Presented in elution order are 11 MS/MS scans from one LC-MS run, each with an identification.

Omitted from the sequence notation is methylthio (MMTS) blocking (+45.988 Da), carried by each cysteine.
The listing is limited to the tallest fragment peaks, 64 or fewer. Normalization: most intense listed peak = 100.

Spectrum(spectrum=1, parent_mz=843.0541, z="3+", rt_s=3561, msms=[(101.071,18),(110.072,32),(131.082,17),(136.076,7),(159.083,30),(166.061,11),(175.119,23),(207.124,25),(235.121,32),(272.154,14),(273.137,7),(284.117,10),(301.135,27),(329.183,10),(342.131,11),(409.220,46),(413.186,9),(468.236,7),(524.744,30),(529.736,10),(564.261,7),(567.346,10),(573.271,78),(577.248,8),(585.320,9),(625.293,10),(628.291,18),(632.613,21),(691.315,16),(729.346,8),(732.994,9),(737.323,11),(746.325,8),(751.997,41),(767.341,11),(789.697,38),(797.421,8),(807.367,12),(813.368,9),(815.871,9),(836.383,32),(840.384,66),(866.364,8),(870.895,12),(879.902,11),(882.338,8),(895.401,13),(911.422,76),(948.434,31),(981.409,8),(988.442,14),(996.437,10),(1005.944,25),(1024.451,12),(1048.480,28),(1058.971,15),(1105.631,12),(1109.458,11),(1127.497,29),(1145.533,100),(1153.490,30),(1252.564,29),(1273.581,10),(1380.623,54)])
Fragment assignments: y1+ (175.119) | y3+ (409.220) | y5+ (625.293) | y7+ (840.384) | y8+ (911.422) | y9+ (1048.480) | y9++ (524.744) | y10+ (1145.533) | y10++ (573.271) | y11+ (1273.581) | y14++ (815.871) | y15++ (879.902) | y16++ (948.434) | y17++ (1005.944) | y19++ (1127.497) | y19+++ (751.997) | y20+++ (789.697) | b4+ (329.183) | b7+ (767.341) | b8+ (895.401) | b9+ (1024.451) | b10+ (1153.490) | b10++ (577.248) | b11+ (1252.564) | b12+ (1380.623) | b19++ (1058.971) | y10-H2O++ (564.261) | y11-H2O++ (628.291) | y14-NH3++ (807.367) | y15-H2O++ (870.895) | a2+ (131.082) | p-H2O+++ (836.383) | int(PH-CO) (207.124) | int(PH) (235.121) | imm(Q) (101.071) | imm(H) (110.072) | imm(Y) (136.076)
Peptide: SALGWDHQEEVQPHASQTDYAR selected as M+2
ID confidence: 0.99
Molecular formula: C108H157N33O38
Share of listed intensity explained: 77%
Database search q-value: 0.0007

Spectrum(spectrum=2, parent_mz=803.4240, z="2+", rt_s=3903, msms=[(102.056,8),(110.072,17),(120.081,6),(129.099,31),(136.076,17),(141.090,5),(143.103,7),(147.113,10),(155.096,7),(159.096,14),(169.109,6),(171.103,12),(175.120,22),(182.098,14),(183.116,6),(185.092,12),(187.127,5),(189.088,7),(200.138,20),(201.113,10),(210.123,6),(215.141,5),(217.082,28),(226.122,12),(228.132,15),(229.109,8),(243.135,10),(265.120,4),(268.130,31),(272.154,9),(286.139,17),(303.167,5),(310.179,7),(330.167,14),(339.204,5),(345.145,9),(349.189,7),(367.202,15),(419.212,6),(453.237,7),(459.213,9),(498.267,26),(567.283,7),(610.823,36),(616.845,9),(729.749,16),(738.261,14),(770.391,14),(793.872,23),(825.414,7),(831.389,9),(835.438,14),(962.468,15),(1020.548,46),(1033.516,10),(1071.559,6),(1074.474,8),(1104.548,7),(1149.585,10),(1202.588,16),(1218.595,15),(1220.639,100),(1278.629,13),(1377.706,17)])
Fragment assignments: y1+ (175.120) | y4+ (498.267) | y9+ (1020.548) | y10+ (1149.585) | y11+ (1278.629) | y12+ (1377.706) | b2+ (228.132) | y8-H2O++ (453.237) | b2-H2O+ (210.123) | b3-NH3+ (310.179) | b5-H2O+ (567.283) | a2+ (200.138) | int(PQL) (339.204) | imm(E) (102.056)
Peptide: QVVEEPSPQLPPER selected as M+1
ID confidence: 0.85
Molecular formula: C70H113N19O24
Share of listed intensity explained: 23%
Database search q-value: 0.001

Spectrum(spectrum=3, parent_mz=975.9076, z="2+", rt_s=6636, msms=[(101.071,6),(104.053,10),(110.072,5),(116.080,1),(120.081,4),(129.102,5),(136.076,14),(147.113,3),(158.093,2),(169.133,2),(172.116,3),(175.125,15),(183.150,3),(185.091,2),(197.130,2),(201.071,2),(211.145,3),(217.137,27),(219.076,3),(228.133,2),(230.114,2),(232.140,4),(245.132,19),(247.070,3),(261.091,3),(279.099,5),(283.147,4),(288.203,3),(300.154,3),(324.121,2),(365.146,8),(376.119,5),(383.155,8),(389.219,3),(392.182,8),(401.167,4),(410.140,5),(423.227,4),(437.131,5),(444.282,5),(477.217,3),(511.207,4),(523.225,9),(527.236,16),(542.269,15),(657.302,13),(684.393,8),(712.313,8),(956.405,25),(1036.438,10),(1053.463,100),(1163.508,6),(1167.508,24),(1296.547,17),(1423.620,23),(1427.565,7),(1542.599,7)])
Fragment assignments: y2+ (232.140) | y4+ (542.269) | y5+ (657.302) | y8+ (956.405) | y9+ (1053.463) | y9++ (527.236) | y10+ (1167.508) | y11+ (1296.547) | y12+ (1427.565) | y13+ (1542.599) | b2+ (245.132) | b4+ (523.225) | y1-NH3+ (158.093) | y9-NH3+ (1036.438) | a2+ (217.137) | int(PS) (185.091) | int(ME) (261.091) | int(YD) (279.099) | int(DME) (376.119) | int(LYD) (392.182) | int(YDM) (410.140) | imm(M) (104.053) | imm(F) (120.081) | imm(Y) (136.076)
Peptide: MLYDMENPPSDDYFGR selected as M+1
ID confidence: 0.99
Molecular formula: C85H120N20O29S2
Share of listed intensity explained: 69%
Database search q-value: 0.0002
Source protein: Lipoma-preferred partner homolog (LPP, Q5F464)
Residues: 392-407

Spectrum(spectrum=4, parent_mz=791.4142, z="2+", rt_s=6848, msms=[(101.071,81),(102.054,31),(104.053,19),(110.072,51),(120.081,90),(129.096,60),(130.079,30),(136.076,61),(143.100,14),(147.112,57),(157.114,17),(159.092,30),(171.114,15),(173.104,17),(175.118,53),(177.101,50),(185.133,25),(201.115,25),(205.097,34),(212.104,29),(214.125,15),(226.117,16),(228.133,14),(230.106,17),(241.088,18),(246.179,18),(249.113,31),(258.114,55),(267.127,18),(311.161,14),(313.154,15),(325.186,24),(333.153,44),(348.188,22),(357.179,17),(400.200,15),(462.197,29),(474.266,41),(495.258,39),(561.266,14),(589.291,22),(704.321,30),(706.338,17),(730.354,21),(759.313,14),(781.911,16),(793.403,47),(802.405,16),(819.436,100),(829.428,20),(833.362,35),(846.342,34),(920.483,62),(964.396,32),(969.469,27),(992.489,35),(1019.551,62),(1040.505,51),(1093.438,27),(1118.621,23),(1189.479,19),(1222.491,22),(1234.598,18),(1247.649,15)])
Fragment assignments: y1+ (147.112) | y3+ (348.188) | y4+ (495.258) | y7+ (819.436) | y8+ (920.483) | y9+ (1019.551) | y10+ (1118.621) | b2+ (205.097) | b3+ (333.153) | b4+ (462.197) | b5+ (561.266) | y7-NH3+ (802.405) | a2+ (177.101) | int(PNI) (325.186) | int(QEV) (357.179) | imm(Q) (101.071) | imm(E) (102.054) | imm(F) (120.081)
Peptide: GFQEVVTPNIFNSK selected as M+2
ID confidence: 0.99
Molecular formula: C72H110N18O22
Share of listed intensity explained: 39%
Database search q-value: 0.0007

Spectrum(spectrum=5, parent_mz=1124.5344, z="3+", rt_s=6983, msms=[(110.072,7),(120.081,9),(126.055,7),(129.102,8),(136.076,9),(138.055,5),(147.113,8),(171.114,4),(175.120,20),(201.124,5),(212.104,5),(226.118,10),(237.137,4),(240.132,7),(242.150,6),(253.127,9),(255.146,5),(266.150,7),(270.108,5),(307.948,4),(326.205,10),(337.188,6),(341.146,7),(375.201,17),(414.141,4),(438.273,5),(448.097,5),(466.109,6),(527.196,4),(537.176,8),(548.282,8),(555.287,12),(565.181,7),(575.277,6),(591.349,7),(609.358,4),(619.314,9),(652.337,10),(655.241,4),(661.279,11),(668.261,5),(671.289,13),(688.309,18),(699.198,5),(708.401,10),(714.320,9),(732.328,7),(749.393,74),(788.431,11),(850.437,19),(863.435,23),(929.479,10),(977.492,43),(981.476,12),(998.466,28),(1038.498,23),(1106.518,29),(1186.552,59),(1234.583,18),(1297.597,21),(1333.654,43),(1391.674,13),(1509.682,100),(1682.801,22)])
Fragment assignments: y1+ (175.120) | y5+ (555.287) | y6+ (652.337) | y7+ (749.393) | y7++ (375.201) | y8+ (850.437) | y9+ (981.476) | y10+ (1038.498) | y13+ (1297.597) | y15+ (1509.682) | y25++ (1186.552) | b8+ (688.309) | b12+ (998.466) | b17+ (1391.674) | b8-NH3+ (671.289) | int(GPG) (212.104) | int(AGP) (226.118) | int(PAA) (240.132) | int(APP) (266.150) | int(PDG) (270.108) | int(AAPP) (337.188) | int(PDGA) (341.146) | int(PPPPAD) (575.277)
Peptide: GAMGGTNVPAAAPPAAGPGAMIPDGAMGMTPPPPADR selected as M+2
ID confidence: 0.90
Molecular formula: C143H229N41O45S4
Share of listed intensity explained: 54%
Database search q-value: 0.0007

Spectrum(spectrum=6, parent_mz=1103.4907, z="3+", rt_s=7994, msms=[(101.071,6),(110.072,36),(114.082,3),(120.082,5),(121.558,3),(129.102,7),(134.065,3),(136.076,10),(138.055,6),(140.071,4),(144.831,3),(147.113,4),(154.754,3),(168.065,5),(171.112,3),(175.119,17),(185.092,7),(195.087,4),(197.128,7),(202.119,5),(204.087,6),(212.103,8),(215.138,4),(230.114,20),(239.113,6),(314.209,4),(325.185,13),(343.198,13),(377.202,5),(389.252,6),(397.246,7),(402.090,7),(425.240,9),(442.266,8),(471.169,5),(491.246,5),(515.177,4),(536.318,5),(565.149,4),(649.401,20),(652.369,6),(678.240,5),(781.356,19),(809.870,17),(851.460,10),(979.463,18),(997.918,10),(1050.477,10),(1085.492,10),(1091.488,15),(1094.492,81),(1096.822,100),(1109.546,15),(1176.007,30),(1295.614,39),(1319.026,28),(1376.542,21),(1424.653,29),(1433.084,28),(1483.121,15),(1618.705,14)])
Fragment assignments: y1+ (175.119) | y3+ (389.252) | y4+ (536.318) | y5+ (649.401) | y7+ (851.460) | y9+ (1109.546) | y11+ (1295.614) | y12+ (1424.653) | y13++ (781.356) | y14+ (1618.705) | y14++ (809.870) | y19++ (1094.492) | y20++ (1176.007) | y22++ (1319.026) | y23++ (1376.542) | y24++ (1433.084) | b2+ (230.114) | b3+ (343.198) | b4+ (442.266) | y19-H2O++ (1085.492) | b2-H2O+ (212.103) | b3-H2O+ (325.185) | b4-NH3+ (425.240) | b6-H2O+ (652.369) | b17-NH3++ (997.918) | a1+ (101.071) | a2+ (202.119) | p-H2O+++ (1096.822) | int(GH) (195.087) | int(TL-H2O) (197.128) | int(TL) (215.138) | int(TLV) (314.209) | int(DCH) (402.090) | int(PEDE) (471.169) | int(LDCH) (515.177) | int(DCHY) (565.149) | imm(H) (110.072) | imm(F) (120.082) | imm(Y) (136.076)
Peptide: QTLVLDCHYPEDEVGHEGEEESDIFTIR selected as M+2
ID confidence: 0.99
Molecular formula: C141H212N36O52S2
Share of listed intensity explained: 83%
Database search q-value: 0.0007
Source protein: Complement component 1 Q subcomponent-binding protein, mitochondrial (C1QBP, A0A8V1AMS0)
Residues: 176-203

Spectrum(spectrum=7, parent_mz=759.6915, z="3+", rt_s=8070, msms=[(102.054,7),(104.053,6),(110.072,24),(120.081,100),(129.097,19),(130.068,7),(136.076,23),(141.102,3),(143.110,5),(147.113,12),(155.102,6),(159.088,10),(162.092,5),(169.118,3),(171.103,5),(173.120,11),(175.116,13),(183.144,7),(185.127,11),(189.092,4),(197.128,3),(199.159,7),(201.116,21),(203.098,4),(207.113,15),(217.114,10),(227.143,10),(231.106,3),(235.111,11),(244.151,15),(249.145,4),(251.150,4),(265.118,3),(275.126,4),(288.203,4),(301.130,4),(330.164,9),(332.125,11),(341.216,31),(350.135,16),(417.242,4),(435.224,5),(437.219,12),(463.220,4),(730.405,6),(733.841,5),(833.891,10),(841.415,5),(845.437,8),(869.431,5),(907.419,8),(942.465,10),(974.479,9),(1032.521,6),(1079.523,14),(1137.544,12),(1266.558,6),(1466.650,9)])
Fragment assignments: y1+ (147.113) | y3+ (341.216) | y7+ (730.405) | y8+ (845.437) | y9+ (974.479) | y10+ (1137.544) | y13+ (1466.650) | y13++ (733.841) | y15++ (833.891) | y16++ (907.419) | b2+ (235.111) | b3+ (350.135) | b4+ (463.220) | y2-NH3+ (227.143) | b3-H2O+ (332.125) | a2+ (207.113) | a4+ (435.224) | int(LA) (185.127) | imm(E) (102.054) | imm(F) (120.081) | imm(Y) (136.076)
Peptide: FSDLFSLAEEYEDSSSKPPK selected as M+1
ID confidence: 0.99
Molecular formula: C102H150N22O37
Share of listed intensity explained: 53%
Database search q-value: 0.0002
Source protein: Integrator complex subunit 3 (INTS3, A0A8V1AJV8)
Residues: 958-977

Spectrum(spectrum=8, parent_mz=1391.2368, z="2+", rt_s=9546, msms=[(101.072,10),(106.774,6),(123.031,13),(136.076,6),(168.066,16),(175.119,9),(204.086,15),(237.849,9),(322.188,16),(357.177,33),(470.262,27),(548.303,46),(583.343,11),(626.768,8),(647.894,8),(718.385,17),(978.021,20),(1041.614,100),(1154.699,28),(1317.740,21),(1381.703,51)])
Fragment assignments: y1+ (175.119) | y2+ (322.188) | y6+ (718.385) | y9+ (1041.614) | y10+ (1154.699) | y11+ (1317.740) | y17++ (978.021) | b3+ (357.177) | b4+ (470.262) | b5+ (583.343) | p-H2O++ (1381.703) | imm(Q) (101.072) | imm(Y) (136.076)
Peptide: VEQLIAGDGSLNHEYLPILGLPEFR selected as M+1
ID confidence: 0.90
Molecular formula: C127H198N32O38
Share of listed intensity explained: 74%
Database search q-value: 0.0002
Source protein: Aspartate aminotransferase, cytoplasmic (GOT1, P00504)
Residues: 56-80

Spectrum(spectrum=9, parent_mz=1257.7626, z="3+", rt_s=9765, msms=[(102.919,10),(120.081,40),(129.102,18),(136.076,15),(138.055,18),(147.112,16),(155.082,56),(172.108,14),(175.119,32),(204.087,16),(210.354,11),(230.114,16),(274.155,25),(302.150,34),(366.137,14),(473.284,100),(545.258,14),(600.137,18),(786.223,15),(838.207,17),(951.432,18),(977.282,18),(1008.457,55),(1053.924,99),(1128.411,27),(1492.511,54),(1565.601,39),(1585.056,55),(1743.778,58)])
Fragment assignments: y1+ (175.119) | y4+ (473.284) | y8+ (951.432) | y9+ (1008.457) | y20++ (1053.924) | y21++ (1128.411) | y27++ (1492.511) | b5+ (600.137) | b6+ (786.223) | int(PG) (155.082) | int(PGF) (302.150) | imm(F) (120.081) | imm(Y) (136.076)
Peptide: CCPGFWGTECYECPGGSENPCSSHGTCLDGIQR selected as M+2
ID confidence: 0.90
Molecular formula: C149H221N41O50S12
Share of listed intensity explained: 61%
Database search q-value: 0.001
Source protein: Stabilin 1 (STAB1, A0A8V1AH50)
Residues: 101-133

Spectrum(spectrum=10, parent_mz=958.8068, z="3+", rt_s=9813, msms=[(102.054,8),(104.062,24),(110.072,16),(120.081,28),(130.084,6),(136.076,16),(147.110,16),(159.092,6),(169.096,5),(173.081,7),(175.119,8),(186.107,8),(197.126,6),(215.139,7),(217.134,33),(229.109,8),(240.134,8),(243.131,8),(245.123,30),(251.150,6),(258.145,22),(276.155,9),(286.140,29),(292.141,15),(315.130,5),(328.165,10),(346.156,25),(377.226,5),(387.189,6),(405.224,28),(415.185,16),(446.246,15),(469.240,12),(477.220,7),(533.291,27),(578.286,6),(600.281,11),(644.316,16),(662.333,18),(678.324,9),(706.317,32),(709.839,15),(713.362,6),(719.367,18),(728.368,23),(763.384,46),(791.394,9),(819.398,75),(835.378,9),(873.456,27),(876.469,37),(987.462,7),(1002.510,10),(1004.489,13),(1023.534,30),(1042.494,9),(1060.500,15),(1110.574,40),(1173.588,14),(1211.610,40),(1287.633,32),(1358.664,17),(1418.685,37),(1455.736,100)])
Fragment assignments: y1+ (147.110) | y2+ (276.155) | y5+ (533.291) | y6+ (662.333) | y7+ (763.384) | y8+ (876.469) | y9+ (1023.534) | y10+ (1110.574) | y11+ (1211.610) | y12+ (1358.664) | y13+ (1455.736) | y13++ (728.368) | b3+ (286.140) | b4+ (415.185) | b7+ (706.317) | b8+ (819.398) | b11+ (1060.500) | b12+ (1173.588) | b13+ (1287.633) | b13++ (644.316) | b14+ (1418.685) | b14++ (709.839) | y1-NH3+ (130.084) | y13-H2O++ (719.367) | b11-H2O+ (1042.494) | b12-H2O++ (578.286) | a3+ (258.145) | a4+ (387.189) | a7+ (678.324) | int(LT) (215.139) | int(HI) (251.150) | int(PGH) (292.141) | int(PGHI) (405.224) | int(PGSLN) (469.240) | int(MPFT) (477.220) | int(PGSLNM) (600.281) | imm(E) (102.054) | imm(H) (110.072) | imm(F) (120.081)
Peptide: DGIEPGHIPGSLNMPFTSFLTESGLEK selected as M+1
ID confidence: 0.99
Molecular formula: C128H197N31O42S
Share of listed intensity explained: 74%
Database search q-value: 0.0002
Source protein: Sulfurtransferase (MPST, A0A8V0YPU2)
Residues: 248-274

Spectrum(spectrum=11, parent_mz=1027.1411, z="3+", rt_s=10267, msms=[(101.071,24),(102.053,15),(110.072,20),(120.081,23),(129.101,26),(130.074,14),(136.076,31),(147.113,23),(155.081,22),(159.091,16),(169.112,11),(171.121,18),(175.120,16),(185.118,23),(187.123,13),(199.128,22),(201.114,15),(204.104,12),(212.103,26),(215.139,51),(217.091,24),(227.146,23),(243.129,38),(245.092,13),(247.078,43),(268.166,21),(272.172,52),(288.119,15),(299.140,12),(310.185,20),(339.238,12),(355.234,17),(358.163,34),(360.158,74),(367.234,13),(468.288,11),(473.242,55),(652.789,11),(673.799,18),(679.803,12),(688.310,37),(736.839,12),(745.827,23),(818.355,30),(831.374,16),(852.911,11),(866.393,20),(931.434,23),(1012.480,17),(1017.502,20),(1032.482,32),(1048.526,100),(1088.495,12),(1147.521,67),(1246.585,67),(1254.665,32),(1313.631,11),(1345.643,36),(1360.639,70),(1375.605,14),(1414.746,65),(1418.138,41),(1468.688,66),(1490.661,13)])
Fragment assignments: y1+ (147.113) | y3+ (473.242) | y6+ (818.355) | y7+ (931.434) | y8+ (1032.482) | y9+ (1147.521) | y10+ (1246.585) | y11+ (1345.643) | y23++ (1360.639) | y24++ (1418.138) | b2+ (243.129) | b3+ (358.163) | b11++ (673.799) | b14++ (831.374) | y1-H2O+ (129.101) | b24-H2O++ (1375.605) | a2+ (215.139) | int(SEA) (288.119) | imm(F) (120.081) | imm(Y) (136.076)
Peptide: LEDPNSEEFREVSEAVVDTLESEYYK selected as M+2
ID confidence: 0.90
Molecular formula: C134H201N31O52
Share of listed intensity explained: 40%
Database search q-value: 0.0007

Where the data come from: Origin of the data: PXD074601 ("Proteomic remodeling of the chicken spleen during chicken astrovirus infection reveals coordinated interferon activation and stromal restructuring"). The sample material stems from Gallus gallus. Conditions of this sample: strain: specific-pathogen-free White Leghorn; material: spleen; time: 4 days post-infection. Digestion enzyme: trypsin. Instrument: Q Exactive.